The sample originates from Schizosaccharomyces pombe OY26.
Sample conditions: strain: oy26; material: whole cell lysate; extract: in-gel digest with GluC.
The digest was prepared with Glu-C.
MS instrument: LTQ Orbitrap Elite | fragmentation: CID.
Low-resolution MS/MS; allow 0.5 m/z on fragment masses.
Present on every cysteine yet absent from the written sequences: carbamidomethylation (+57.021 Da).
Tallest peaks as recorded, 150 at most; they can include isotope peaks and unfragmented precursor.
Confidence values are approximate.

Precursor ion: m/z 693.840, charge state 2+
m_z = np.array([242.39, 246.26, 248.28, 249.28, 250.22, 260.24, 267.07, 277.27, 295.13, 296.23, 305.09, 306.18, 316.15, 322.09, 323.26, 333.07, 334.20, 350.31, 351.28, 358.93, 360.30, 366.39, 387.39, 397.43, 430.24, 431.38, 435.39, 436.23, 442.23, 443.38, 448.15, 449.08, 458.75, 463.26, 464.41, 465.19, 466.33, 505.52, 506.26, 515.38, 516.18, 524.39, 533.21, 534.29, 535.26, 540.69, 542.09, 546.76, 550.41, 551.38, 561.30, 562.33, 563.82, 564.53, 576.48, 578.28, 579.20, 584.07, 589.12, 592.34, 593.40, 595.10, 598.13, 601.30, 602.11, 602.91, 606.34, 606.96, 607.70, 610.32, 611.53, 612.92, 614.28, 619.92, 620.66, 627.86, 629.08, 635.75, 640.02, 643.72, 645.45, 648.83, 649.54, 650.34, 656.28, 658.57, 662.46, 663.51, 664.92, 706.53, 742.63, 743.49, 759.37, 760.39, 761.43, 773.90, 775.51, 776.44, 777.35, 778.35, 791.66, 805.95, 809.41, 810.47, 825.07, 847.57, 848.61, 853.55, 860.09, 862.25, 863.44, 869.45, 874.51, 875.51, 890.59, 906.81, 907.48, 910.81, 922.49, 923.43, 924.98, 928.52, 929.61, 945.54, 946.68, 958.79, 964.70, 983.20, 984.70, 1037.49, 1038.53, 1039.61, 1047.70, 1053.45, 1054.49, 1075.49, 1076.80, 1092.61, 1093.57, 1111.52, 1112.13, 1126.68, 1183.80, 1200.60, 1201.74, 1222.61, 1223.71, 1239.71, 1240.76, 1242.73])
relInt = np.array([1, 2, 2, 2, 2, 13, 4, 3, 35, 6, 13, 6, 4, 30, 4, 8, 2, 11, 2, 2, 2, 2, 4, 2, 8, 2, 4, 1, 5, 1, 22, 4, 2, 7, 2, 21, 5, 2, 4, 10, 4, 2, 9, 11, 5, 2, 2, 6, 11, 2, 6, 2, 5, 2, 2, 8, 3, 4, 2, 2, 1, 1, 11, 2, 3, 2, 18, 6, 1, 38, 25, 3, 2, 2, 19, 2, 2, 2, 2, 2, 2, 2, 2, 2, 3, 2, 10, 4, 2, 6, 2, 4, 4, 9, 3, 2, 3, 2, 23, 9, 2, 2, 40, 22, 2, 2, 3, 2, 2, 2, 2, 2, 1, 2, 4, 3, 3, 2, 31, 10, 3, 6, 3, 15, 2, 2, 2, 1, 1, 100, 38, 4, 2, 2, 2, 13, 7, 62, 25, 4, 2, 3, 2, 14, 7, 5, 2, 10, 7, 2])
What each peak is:
* 295.13 = y_2 +FE
* 442.23 = y_3 +F
* 610.32 = y_5 +PA
* 809.41 = y_7 +KA
* 922.49 = y_8 +I
* 1037.49 = y_9 +D
* 1200.60 = y_10 +Y
* 350.31 = b_2 +WY
* 465.19 = b_3 +D
* 578.28 = b_4 +I
* 777.35 = b_6 +KA
* 945.54 = b_8 +PA
* 1092.61 = b_9 +F
* 1239.71 = b_10 +F
* 448.15 = b_3-NH3
* 759.37 = b_6-H2O
* 760.39 = b_6-NH3
* 928.52 = b_8-NH3
* 1075.49 = b_9-NH3
* 1222.61 = b_10-NH3
* 322.09 = a_2
* 351.28 = b_2 iso1
* 443.38 = y_3 iso1
* 449.08 = b_3-NH3 iso1
* 466.33 = b_3 iso1
* 579.20 = b_4 iso1
* 761.43 = b_6-NH3 iso1
* 778.35 = b_6 iso1
* 810.47 = y_7 iso1
* 923.43 = y_8 iso1
* 929.61 = b_8-NH3 iso1
* 946.68 = b_8 iso1
* 1038.53 = y_9 iso1
* 1093.57 = b_9 iso1
* 1201.74 = y_10 iso1
* 1223.71 = b_10-NH3 iso1
* 1240.76 = b_10 iso1
Potential peptides:
  WYDIKAPAFFE | 0.99
Modified residues: none
Intensity explained: 60%
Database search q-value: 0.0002
Neutral mass: 1385.665 Da